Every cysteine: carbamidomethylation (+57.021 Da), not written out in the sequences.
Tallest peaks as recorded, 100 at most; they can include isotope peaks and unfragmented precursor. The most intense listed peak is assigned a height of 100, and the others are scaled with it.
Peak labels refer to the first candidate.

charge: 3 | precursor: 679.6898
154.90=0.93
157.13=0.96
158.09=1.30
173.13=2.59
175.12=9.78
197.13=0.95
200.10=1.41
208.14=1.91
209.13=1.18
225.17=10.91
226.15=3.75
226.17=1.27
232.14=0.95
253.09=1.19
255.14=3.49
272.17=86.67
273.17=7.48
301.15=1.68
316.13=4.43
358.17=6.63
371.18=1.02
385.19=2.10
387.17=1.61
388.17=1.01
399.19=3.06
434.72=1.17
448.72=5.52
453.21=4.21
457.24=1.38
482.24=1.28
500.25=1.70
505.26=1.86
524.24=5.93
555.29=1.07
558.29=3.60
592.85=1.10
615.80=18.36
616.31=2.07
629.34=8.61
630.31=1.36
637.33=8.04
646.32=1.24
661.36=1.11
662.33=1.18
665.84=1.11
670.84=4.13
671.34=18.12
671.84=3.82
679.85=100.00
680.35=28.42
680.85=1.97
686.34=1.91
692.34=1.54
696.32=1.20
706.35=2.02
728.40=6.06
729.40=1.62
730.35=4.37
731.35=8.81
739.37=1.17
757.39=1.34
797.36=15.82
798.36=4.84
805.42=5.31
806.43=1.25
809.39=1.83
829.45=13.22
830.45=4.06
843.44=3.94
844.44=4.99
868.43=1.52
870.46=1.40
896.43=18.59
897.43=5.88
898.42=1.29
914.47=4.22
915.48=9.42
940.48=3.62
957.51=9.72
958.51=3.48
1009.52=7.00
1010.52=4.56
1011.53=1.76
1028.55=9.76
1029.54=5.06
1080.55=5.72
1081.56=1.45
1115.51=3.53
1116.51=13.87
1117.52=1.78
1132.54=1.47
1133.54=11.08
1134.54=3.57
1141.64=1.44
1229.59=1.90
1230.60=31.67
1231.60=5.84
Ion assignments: 175.12 -> y(1) +R, 272.17 -> y(2) +P, 629.34 -> y(4) +K(+114.04)D, 728.40 -> y(5) +V, 829.45 -> y(6) +T, 957.51 -> y(7) +Q, 1028.55 -> y(8) +A, 1141.64 -> y(9) +L, 453.21 -> b(4), 524.24 -> b(5) +A, 637.33 -> b(6) +L, 797.36 -> b(7) +C, 399.19 -> b(7)²⁺, 896.43 -> b(8) +V, 448.72 -> b(8)²⁺, 1009.52 -> b(9) +L, 505.26 -> b(9)²⁺, 1080.55 -> b(10) +A, 158.09 -> y(1)-NH3, 255.14 -> y(2)-NH3, 940.48 -> y(7)-NH3, 646.32 -> b(12)-H2O²⁺, 173.13 -> a(2), 868.43 -> a(8), 200.10 -> int AQ, 253.09 -> int HD, 301.15 -> int AQT, 358.17 -> int K(+114.04)D, 457.24 -> int VK(+114.04)D, 558.29 -> int TVK(+114.04)D, 273.17 -> y(2) iso1, 729.40 -> y(5) iso1, 798.36 -> b(7) iso1, 830.45 -> y(6) iso1, 897.43 -> b(8) iso1, 958.51 -> y(7) iso1, 1010.52 -> b(9) iso1, 1081.56 -> b(10) iso1
Interpretation: SLHDALCVLAQTVK(+114.04)DPR (secure, 99%)
Mods: a diglycine remnant of ubiquitin on K14; Formula: C86H145N27O28S; Calculated monoisotopic mass: 2036.0473 Da; Error: +0.1 ppm; Share of listed intensity explained: 44%; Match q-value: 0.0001; Species: Mus musculus; Measured neutral mass: 2036.048 Da; Order taken from the database: S1-D4, K14-D15

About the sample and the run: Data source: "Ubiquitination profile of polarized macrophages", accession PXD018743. organism=Mus musculus. The peptides result from digestion with trypsin. Precursors were fragmented using HCD; instrument: Q Exactive.